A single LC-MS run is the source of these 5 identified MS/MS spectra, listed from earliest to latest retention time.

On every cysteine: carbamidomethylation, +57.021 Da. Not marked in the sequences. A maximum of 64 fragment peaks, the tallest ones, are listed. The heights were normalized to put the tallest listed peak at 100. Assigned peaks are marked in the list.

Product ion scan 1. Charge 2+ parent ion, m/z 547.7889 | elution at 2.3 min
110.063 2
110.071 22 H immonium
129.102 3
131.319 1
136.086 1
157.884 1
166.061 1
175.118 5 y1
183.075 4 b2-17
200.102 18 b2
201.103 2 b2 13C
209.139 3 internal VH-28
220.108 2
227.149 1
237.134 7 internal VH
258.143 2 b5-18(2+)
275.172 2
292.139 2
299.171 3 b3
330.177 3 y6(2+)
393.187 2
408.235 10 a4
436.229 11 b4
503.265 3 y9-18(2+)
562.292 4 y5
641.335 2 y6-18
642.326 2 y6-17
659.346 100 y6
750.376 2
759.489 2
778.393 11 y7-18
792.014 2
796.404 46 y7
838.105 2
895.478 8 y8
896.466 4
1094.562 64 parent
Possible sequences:
#1 AQVHPSSVNR (prob. 99%)
Mods: none; Explained intensity: 92%; Neutral mass: 1093.563 Da

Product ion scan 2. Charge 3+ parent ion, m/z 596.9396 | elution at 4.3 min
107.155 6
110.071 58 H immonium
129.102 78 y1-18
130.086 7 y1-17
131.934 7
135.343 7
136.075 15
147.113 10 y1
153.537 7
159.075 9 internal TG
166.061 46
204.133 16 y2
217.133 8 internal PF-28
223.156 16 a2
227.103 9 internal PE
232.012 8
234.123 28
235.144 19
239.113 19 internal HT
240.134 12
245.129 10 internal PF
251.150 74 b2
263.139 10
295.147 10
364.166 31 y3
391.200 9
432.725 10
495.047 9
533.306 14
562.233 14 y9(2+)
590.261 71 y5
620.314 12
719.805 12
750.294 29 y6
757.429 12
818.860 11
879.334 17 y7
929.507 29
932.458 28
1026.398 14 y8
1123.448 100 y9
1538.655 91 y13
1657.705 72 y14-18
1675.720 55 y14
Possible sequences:
#1 IHTGEKPFECPECGK (prob. 99%)
Mods: only the fixed ones; Explained intensity: 72%; Neutral mass: 1787.797 Da

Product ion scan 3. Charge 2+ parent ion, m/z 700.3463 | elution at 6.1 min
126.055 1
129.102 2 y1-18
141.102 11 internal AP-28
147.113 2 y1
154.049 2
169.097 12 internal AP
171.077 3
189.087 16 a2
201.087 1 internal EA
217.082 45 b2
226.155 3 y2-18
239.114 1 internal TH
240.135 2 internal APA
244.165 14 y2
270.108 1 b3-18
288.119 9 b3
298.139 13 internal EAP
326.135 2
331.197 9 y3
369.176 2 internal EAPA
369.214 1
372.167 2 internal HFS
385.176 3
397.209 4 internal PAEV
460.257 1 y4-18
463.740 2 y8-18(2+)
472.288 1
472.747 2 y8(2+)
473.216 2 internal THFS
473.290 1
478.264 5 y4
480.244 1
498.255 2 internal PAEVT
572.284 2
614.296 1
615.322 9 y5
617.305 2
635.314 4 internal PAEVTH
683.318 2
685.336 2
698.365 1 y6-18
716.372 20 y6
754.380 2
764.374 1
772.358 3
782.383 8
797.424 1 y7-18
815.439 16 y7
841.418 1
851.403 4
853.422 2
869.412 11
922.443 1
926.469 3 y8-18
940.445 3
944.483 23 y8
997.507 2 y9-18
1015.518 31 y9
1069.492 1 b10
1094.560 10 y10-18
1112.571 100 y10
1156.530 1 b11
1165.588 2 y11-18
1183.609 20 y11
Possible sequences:
#1 SEAPAEVTHFSPK (prob. 99%)
Mods: none; Explained intensity: 87%; Neutral mass: 1398.678 Da

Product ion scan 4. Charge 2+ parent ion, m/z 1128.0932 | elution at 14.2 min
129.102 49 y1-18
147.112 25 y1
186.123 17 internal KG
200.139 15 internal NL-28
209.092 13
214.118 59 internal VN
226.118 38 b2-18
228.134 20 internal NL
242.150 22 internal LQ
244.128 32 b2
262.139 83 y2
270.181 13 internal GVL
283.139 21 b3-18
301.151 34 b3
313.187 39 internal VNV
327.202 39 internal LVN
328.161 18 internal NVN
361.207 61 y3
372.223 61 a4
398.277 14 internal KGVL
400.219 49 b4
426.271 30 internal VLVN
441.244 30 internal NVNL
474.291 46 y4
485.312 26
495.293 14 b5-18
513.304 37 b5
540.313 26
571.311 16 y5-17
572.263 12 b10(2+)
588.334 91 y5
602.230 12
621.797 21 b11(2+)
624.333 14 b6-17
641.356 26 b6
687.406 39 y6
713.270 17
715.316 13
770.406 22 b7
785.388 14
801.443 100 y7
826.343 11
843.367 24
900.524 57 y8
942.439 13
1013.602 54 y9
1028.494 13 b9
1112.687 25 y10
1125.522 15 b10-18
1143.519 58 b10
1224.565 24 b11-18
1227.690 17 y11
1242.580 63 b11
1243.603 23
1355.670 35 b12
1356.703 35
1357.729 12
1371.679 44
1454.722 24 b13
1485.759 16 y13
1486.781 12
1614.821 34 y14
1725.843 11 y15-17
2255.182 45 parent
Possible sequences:
#1 DKGVLQEEEDVLVNVNLVDK (prob. 99%)
Mods: none; Explained intensity: 85%; Neutral mass: 2254.172 Da

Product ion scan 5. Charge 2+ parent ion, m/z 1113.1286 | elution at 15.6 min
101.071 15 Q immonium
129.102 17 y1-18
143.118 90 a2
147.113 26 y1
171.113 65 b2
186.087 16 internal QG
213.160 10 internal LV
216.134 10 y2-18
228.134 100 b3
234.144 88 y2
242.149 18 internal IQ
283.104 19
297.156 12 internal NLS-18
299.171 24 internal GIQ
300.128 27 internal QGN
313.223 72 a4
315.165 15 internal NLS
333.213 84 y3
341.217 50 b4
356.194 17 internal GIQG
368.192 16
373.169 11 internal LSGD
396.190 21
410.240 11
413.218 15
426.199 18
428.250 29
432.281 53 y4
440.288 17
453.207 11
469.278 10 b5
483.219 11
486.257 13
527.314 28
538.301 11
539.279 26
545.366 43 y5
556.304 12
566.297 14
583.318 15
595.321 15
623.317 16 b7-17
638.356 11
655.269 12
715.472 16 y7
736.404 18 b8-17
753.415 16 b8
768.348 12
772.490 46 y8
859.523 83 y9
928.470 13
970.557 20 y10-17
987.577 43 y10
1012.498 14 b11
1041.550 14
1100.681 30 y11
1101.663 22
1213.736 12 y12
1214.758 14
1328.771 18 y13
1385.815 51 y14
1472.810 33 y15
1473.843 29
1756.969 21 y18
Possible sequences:
#1 AVGIQGNLSGDLLQSGGLLVVSK (prob. 98%)
Mods: none; Explained intensity: 75%; Neutral mass: 2224.243 Da

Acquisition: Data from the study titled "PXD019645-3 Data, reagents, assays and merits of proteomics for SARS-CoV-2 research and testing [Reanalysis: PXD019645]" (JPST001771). The sample: material: cells. Protein cleavage by trypsin. Run on Orbitrap Fusion Lumos.